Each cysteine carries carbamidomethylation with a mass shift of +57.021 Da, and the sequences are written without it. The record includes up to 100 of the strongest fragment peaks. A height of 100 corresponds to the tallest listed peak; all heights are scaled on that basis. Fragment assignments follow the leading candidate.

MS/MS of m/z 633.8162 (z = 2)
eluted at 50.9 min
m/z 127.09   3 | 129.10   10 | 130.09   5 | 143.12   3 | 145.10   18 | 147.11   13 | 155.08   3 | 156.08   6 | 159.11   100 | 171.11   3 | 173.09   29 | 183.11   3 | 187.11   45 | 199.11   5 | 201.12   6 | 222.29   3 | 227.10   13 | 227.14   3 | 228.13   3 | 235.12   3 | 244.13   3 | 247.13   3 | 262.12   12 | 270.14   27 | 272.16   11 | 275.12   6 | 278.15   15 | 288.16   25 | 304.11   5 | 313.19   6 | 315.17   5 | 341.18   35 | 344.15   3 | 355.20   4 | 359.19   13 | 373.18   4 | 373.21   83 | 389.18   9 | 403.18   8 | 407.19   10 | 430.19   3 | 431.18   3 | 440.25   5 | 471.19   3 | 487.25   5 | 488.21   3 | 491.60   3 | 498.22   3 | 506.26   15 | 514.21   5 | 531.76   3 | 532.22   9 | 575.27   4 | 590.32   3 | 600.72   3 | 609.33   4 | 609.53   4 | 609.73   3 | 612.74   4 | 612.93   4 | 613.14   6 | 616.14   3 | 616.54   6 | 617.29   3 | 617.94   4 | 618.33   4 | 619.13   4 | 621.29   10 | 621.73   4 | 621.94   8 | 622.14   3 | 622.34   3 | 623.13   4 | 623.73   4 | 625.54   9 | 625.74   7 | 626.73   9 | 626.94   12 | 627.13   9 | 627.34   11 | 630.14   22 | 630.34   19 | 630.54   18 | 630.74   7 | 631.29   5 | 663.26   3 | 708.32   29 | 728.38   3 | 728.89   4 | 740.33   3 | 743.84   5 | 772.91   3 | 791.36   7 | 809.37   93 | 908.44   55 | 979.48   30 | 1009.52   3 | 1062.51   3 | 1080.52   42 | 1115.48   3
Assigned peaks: y1+ +K (147.11), y2+ +M (278.15), y3+ +E (407.19), y4+ +V (506.26), y5+ +D (621.29), y6+ +S (708.32), y7+ +T (809.37), y8+ +V (908.44), y9+ +A (979.48), y10+ +T (1080.52), b2+ +SV (187.11), b3+ +T (288.16), b4+ +A (359.19), y1-H2O+ (129.10), y1-NH3+ (130.09), y3-H2O+ (389.18), y7-H2O+ (791.36), y10-H2O+ (1062.51), y10-H2O++ (531.76), b3-H2O+ (270.14), b4-H2O+ (341.18), b5-H2O+ (440.25), a2+ (159.11), int AV-CO (143.12), int TA-CO (145.10), int TA-H2O (155.08), int AV (171.11), int TA (173.09), int VT-H2O (183.11), int VT (201.12), int VTA (272.16), int TSD (304.11), int DVE (344.15), int TAVT (373.21), int VTSD (403.18), int SDVE (431.18)
Candidates, best first:
#1 SVTAVTSDVEMK 0.99
PTMs: none | Elemental formula: C52H91N13O21S | Calculated monoisotopic mass: 1265.6173 Da | Explained intensity: 69% | Bonds covered: 10 of 11 | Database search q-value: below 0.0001 | Protein match: THO complex subunit 1 (LOC113497534, A0A7E5VXS5) | Organism: Trichoplusia ni | Measured neutral mass: 1265.618 Da | Order taken from the database: S1-V2

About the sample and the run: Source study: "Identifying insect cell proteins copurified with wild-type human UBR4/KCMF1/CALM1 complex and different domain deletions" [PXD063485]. The sample under study is from Trichoplusia ni. Sample conditions: strain: High Five cells; material: purified recombinant human UBR4/KCMF1/CALM1 complex with copurified insect proteins; extract: HisTrap affinity and size-exclusion purification. The sample was digested using trypsin. Acquisition details: instrument Orbitrap Exploris 480, fragmentation HCD.